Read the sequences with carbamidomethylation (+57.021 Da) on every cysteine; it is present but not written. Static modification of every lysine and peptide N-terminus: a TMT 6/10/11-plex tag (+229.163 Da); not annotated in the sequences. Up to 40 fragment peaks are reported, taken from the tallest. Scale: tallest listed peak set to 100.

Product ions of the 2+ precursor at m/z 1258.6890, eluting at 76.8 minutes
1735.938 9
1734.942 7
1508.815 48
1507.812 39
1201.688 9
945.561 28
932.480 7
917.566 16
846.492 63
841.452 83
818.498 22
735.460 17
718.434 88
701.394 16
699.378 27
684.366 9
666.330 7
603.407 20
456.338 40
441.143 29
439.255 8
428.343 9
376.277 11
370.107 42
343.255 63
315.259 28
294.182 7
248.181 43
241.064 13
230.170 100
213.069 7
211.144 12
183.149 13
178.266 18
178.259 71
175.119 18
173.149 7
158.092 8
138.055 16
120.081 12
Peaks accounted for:
175.119 → y1 +R
701.394 → y6
343.255 → b1 +L
456.338 → b2 +L
603.407 → b3 +F
718.434 → b4 +D
846.492 → b5 +Q
945.561 → b6 +V
158.092 → y1-NH3
684.366 → y6-NH3
841.452 → y8-CH4SO
1507.812 → y14-CH4SO
1734.942 → y16-CH4SO
315.259 → a1
428.343 → a2
818.498 → a5
917.566 → a6
439.255 → internal PLVE
120.081 → F immonium
230.170 → tag ion
1508.815 → y14-CH4SO iso1
1735.938 → y16-CH4SO iso1
Potential peptides:
1. LLFDQVPLVEIDGM(+15.99)PLTQSR (confidence 90%)
Theoretical neutral mass: 2515.3559 Da | Precursor mass error: +3.0 ppm | Backbone bonds with an ion: 8 of 19

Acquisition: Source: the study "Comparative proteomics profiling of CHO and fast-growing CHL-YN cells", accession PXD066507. Sampled organism(s): Cricetulus griseus. Experimental condition: tmt channels: CHO-K1-IgG cells, CHL-YN-IgG cells, lung tissue (triplicates); fraction: 12. Peptides were produced with trypsin as the protease. The instrument was Orbitrap Fusion Lumos, and the fragmentation method was HCD.